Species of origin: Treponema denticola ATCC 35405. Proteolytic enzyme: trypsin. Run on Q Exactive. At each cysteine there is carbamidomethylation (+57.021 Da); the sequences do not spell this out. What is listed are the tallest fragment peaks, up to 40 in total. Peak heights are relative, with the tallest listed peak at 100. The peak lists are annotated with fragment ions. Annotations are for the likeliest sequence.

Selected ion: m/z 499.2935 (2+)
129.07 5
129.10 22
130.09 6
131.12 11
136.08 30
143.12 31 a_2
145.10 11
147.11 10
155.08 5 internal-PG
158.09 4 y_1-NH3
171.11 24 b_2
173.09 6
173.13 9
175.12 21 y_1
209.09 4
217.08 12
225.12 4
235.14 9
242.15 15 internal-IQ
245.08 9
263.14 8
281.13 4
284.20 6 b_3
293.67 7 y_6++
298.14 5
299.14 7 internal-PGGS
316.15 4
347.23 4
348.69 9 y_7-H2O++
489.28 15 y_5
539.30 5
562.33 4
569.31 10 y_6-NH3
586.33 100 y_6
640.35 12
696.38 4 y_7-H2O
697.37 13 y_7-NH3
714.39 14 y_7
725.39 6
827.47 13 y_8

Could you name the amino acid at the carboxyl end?
Arginine (R).

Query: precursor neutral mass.
The calculation (m/z − 1.00728) × 2 returns 996.572 Da.

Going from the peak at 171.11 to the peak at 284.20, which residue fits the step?
With a residue mass of 113.08, leucine or isoleucine (L/I) matches the gap of 113.09.

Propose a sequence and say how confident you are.
AVIQPGGSIR
Reliability: 99%
Other possibilities: none found

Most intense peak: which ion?
The ion observed at m/z 586.33 is y_6. It represents the last 6 residues (PGGSIR), charge 1+.